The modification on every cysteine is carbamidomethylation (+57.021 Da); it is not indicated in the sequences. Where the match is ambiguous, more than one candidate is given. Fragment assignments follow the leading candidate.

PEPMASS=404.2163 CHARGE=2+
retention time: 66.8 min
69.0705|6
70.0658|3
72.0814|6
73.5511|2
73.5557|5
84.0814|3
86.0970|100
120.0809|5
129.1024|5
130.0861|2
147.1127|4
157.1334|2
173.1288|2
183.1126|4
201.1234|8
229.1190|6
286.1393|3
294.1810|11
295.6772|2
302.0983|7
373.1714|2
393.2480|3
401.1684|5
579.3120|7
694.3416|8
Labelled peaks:
imm(V): 72.0814
imm(K-NH3): 84.0814
imm(L/I): 86.0970
imm(F): 120.0809
y1-H2O: 129.1024
y1-NH3: 130.0861
y1: 147.1127
a2: 201.1234
b2: 229.1190
internal ADV: 286.1393
y2: 294.1810
internal DAD: 302.0983
y3: 393.2480
internal DADV: 401.1684
y5: 579.3120
y6: 694.3416
Assignment: IDADVFK (98%)
Modifications: none | Precursor mass error: +0.8 ppm | Backbone bonds with an ion: 5 of 6 | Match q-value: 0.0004 | Protein match: Bifunctional purine biosynthesis protein ATIC (NEMVEDRAFT_v1g170139, A7SFU6) | Position in protein: 398-404 | Species: Nematostella vectensis | Measured neutral mass: 806.418 Da

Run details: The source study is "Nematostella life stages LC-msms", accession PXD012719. The sample comes from Nematostella vectensis. Enzymatic digestion was performed using trypsin. Recorded with HCD fragmentation (instrument: Q Exactive).